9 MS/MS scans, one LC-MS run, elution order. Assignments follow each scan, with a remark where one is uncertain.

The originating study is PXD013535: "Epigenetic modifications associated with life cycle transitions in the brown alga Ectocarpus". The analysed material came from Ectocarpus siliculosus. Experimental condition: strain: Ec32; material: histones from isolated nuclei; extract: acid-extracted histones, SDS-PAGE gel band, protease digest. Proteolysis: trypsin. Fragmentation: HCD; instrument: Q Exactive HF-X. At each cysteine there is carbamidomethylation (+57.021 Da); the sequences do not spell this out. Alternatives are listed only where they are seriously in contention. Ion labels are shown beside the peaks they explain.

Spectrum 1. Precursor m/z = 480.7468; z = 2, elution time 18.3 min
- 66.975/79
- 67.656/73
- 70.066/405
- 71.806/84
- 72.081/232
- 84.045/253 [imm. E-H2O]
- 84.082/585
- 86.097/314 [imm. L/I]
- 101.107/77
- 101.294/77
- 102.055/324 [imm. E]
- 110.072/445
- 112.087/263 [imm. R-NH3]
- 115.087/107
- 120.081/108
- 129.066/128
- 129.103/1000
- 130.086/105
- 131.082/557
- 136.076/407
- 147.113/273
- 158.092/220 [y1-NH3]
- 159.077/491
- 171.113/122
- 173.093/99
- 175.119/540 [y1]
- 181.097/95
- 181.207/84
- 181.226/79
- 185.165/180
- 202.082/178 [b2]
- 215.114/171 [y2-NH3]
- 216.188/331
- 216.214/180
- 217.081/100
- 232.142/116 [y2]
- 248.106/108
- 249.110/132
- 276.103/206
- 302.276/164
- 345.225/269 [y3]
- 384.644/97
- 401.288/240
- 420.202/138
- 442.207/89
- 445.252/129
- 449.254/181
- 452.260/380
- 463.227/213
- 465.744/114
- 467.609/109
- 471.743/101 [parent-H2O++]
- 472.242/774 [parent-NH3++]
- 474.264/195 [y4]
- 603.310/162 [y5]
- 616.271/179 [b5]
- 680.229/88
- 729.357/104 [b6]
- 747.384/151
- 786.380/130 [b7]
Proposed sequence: SNREELGR - 0.90
Calculated monoisotopic mass: 959.4785 Da
Error: +0.6 ppm
Organism: Ectocarpus siliculosus
Precursor neutral mass: 959.479 Da

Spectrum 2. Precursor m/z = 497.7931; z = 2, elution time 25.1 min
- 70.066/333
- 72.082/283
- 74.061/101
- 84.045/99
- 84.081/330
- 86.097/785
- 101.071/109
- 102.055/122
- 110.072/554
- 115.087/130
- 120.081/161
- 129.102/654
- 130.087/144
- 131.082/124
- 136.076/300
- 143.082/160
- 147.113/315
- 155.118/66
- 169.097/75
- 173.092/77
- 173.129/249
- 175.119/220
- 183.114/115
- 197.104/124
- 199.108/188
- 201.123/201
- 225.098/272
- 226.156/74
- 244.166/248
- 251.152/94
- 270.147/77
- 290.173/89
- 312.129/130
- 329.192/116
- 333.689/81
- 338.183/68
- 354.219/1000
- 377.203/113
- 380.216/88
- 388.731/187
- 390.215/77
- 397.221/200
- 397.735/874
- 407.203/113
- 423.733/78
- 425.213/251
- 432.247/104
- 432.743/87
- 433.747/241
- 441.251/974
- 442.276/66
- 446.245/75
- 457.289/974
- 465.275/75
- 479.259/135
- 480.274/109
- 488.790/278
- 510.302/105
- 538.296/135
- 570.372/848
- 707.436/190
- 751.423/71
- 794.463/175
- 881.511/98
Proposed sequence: unidentified
Precursor neutral mass: 993.572 Da

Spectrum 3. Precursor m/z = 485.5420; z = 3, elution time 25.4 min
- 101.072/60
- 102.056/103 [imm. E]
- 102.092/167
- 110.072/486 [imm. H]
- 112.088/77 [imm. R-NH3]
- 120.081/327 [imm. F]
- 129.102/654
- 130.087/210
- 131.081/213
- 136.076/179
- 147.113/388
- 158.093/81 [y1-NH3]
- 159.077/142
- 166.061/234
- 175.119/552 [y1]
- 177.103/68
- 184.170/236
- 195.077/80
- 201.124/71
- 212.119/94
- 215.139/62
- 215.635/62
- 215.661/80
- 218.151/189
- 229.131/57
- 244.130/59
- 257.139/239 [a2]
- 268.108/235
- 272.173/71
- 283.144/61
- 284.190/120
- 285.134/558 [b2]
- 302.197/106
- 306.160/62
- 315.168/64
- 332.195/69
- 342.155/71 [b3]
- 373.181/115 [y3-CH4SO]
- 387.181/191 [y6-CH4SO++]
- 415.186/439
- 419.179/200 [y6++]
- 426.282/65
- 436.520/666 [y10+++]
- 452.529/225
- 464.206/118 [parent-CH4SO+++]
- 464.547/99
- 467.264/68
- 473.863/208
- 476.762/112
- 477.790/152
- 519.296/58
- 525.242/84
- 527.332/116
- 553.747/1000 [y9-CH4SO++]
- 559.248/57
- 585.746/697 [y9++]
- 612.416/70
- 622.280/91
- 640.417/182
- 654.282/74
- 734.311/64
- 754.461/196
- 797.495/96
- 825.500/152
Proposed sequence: FHGFEERDM[+15.9949]DR - 0.80
Precursor neutral mass: 1453.604 Da
Further peaks fit a co-eluting peptide: RVAVTINAK (2+), giving y1 147.113 | y2 218.151 | y3 332.195 | b4 426.282 | b5 527.332 | b6 640.417 | b7 754.461 | b8 825.500

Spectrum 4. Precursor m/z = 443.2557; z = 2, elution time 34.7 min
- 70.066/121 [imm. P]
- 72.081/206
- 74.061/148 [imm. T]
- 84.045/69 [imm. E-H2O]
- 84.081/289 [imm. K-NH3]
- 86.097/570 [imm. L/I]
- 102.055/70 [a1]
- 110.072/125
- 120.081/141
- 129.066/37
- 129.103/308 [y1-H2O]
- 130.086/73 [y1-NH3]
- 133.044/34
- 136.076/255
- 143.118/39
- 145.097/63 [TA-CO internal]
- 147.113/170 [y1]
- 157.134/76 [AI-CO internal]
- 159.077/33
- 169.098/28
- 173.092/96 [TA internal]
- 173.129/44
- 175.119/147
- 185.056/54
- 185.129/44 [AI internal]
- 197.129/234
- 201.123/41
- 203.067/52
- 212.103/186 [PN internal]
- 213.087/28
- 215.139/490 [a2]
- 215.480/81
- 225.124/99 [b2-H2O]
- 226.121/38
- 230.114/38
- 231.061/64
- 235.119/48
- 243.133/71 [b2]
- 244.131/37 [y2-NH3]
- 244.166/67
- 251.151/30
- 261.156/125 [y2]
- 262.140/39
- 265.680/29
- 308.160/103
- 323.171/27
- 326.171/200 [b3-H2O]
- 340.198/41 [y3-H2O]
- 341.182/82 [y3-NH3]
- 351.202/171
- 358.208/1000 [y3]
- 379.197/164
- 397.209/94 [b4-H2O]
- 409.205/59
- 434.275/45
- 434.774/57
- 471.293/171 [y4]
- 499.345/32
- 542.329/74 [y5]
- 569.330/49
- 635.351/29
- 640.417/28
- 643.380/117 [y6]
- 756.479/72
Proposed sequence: ELTAIPNK - 0.98
Calculated monoisotopic mass: 884.4967 Da
Error: +0.1 ppm
Organism: Ectocarpus siliculosus
Precursor neutral mass: 884.497 Da

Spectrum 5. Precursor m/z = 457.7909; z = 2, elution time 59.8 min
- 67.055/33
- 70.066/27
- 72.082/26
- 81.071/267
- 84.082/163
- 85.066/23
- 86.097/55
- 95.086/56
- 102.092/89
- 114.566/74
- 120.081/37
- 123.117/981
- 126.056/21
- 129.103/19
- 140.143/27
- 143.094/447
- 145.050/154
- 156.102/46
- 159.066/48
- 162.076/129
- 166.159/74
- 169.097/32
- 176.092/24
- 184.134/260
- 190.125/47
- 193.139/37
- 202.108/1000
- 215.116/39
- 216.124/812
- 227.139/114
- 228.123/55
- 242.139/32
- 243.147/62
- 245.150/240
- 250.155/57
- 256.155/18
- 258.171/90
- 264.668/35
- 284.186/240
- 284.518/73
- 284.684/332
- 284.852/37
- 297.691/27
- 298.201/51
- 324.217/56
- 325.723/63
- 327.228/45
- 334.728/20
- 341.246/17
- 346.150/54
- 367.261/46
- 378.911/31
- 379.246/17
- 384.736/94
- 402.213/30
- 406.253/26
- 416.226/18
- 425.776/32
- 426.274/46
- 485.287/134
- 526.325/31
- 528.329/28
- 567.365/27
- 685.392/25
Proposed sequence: no peptide assigned
Precursor neutral mass: 913.567 Da

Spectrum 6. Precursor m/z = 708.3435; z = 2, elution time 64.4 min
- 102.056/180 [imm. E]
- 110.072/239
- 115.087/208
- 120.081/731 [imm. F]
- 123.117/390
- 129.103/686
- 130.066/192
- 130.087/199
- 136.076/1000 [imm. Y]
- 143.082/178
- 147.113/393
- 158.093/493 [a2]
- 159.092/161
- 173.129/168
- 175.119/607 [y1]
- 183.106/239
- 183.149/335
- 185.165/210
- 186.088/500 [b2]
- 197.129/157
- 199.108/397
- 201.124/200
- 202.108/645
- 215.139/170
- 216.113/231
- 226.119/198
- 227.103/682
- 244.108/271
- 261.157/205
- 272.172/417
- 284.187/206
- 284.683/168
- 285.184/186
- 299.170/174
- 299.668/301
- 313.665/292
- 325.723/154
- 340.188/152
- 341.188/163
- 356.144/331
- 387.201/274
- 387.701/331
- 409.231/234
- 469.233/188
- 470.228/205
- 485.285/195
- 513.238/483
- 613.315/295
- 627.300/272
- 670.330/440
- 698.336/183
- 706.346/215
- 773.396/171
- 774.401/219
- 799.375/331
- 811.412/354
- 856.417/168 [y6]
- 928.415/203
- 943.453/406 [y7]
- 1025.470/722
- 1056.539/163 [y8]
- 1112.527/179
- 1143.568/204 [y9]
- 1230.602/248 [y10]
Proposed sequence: NASSLSFEELYR - 0.90
Calculated monoisotopic mass: 1414.6729 Da
Error: -0.3 ppm
Organism: Ectocarpus siliculosus
Precursor neutral mass: 1414.672 Da
Further peaks fit a co-eluting peptide: AAPEETAVAATSPEEGGFFSR (3+), giving b2 143.082 | y6 670.330 | y7 799.375 | y8 928.415 | y9 1025.470

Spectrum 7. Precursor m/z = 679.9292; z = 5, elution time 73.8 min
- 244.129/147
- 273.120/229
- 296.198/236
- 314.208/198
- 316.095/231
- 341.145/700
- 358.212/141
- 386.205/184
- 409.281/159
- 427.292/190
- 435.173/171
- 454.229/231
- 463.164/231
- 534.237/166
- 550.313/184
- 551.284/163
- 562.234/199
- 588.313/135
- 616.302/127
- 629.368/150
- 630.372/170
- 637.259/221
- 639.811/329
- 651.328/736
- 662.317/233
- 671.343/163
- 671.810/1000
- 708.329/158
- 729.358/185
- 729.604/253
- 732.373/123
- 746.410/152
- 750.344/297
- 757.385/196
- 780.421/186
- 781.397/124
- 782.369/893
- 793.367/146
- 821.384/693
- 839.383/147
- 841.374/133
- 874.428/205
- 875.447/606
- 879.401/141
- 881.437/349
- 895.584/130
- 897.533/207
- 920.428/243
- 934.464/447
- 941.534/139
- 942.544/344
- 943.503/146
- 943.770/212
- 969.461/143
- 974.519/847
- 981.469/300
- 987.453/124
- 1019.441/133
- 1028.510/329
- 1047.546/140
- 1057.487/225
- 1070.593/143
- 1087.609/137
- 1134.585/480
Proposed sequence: no reliable match
Precursor neutral mass: 3394.610 Da
Seems to contain ions of: LISLIAIEEGM[+15.9949]R (2+), giving b3 314.208 | b4 427.292 | y5 637.259 | y6 750.344 | y7 821.384 | y8 934.464 | y9 1047.546 | y10 1134.585

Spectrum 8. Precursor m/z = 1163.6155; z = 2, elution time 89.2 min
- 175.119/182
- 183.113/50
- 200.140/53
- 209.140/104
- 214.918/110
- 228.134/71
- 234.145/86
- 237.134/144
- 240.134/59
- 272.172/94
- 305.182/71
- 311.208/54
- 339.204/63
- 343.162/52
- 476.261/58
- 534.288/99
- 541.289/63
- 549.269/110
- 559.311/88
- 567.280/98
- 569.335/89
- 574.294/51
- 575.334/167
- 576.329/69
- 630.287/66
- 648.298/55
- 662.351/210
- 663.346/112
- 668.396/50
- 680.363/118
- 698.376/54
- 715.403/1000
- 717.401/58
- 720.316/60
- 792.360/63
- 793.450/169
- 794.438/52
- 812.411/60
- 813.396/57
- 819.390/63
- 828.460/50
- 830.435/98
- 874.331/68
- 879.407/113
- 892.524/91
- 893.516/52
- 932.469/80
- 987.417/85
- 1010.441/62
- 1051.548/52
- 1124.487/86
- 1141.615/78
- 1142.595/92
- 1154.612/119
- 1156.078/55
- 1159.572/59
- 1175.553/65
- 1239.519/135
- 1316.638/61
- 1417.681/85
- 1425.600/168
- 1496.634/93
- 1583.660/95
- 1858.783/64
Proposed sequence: unassigned
Precursor neutral mass: 2325.216 Da

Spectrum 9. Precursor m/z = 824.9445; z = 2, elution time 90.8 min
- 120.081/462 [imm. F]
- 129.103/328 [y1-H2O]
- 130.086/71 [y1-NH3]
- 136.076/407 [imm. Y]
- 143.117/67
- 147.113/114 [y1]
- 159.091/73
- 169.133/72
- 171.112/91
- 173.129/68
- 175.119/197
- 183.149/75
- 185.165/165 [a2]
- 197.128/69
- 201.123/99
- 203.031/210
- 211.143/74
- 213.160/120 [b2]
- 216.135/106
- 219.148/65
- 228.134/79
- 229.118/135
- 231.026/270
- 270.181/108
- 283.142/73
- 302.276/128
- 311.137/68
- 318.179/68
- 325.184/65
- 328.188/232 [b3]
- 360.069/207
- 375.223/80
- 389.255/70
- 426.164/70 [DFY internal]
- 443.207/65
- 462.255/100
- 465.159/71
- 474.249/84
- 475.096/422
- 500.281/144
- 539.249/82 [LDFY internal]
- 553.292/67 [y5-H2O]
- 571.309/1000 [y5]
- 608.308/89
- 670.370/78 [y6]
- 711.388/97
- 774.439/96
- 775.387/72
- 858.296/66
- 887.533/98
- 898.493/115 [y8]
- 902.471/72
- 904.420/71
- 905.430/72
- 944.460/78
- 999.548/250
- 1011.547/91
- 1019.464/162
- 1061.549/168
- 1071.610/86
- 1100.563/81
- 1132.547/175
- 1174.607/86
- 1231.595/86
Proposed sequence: VLDFYIDLVPPETK - 0.90
Calculated monoisotopic mass: 1647.8760 Da
Error: -0.9 ppm
Organism: Ectocarpus siliculosus
Precursor neutral mass: 1647.874 Da